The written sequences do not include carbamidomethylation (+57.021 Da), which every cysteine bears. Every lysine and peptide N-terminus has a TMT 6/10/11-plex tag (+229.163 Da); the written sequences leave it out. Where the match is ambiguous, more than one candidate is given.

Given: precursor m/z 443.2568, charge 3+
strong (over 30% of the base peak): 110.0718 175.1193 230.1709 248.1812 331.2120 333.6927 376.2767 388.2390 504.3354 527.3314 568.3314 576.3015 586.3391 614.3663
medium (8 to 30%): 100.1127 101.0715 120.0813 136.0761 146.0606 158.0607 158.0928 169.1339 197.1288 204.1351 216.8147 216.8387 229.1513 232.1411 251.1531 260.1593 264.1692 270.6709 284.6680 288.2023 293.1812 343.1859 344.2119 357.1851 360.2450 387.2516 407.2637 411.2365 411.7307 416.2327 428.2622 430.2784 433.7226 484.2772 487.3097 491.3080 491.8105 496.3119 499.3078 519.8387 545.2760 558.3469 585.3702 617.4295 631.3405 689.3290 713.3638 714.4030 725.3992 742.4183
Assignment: GTPTQSPVVGR
Conf.: firm
Modifications: only the fixed ones
Error: +2.0 ppm
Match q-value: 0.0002
Measured neutral mass: 1326.749 Da
Order taken from the database: G1-T2, P3-T4
Peak identities:
175.1193 → y1
232.1411 → y2
331.2120 → y3
430.2784 → y4
527.3314 → y5
264.1692 → y5++
614.3663 → y6
742.4183 → y7
388.2390 → b2
586.3391 → b4
714.4030 → b5
158.0928 → y1-NH3
725.3992 → y7-NH3
568.3314 → b4-H2O
360.2450 → a2
558.3469 → a4
101.0715 → immonium Q
230.1709 → intact tag

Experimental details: Sample from Rattus norvegicus. Experimental condition: material: adenohypophysis; multiplexed conditions: negative control and GnRH (gonadorelin) treated. Protease: trypsin. Peptides were fragmented with HCD and the spectra were recorded on Q Exactive HF.